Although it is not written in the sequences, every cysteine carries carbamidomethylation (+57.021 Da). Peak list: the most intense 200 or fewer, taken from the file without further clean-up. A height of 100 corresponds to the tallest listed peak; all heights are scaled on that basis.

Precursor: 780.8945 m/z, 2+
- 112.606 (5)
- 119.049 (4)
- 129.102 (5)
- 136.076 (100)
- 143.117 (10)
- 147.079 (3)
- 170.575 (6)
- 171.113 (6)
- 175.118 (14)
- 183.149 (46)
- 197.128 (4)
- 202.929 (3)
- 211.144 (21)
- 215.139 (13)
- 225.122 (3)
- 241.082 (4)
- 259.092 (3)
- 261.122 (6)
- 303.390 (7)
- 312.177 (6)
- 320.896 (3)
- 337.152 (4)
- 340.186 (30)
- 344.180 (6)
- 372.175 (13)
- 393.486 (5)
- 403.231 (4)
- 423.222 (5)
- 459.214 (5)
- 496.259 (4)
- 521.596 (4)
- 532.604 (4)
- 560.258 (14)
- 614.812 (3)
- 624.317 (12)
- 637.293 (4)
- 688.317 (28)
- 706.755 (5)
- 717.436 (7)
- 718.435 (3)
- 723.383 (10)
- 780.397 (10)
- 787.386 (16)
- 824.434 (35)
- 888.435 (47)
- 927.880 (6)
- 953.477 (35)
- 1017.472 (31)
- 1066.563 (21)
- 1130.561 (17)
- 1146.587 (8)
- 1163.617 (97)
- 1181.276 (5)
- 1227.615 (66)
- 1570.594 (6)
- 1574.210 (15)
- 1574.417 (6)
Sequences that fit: {"GLYPLETVQTM(+15.99)HR": "near certain"}
Mods: oxidation on M11
Chemical formula: C68H109N19O21S
Calculated mass: 1559.7766 Da
Error: -1.4 ppm
Intensity explained: 79%
Bond coverage: 11 of 12
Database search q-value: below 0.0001
Source protein: Pyruvate kinase (A0A3Q0KH21)
Taxon: Schistosoma mansoni
Precursor neutral mass: 1559.774 Da
Peak identities:
175.118 → y1 +R
312.177 → y2 +H
459.214 → y3 +M(+15.99)
560.258 → y4 +T
688.317 → y5 +Q
787.386 → y6 +V
888.435 → y7 +T
1017.472 → y8 +E
1130.561 → y9 +L
1227.615 → y10 +P
171.113 → b2 +GL
496.259 → y4-CH4SO
624.317 → y5-CH4SO
723.383 → y6-CH4SO
824.434 → y7-CH4SO
953.477 → y8-CH4SO
1066.563 → y9-CH4SO
1163.617 → y10-CH4SO
143.117 → a2
183.149 → int PL-CO
211.144 → int PL
261.122 → int YP
340.186 → int PLE
344.180 → int LET
136.076 → imm(Y)

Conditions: Sample: Schistosoma mansoni. The proteins were cleaved with trypsin. MS instrument: Q Exactive HF.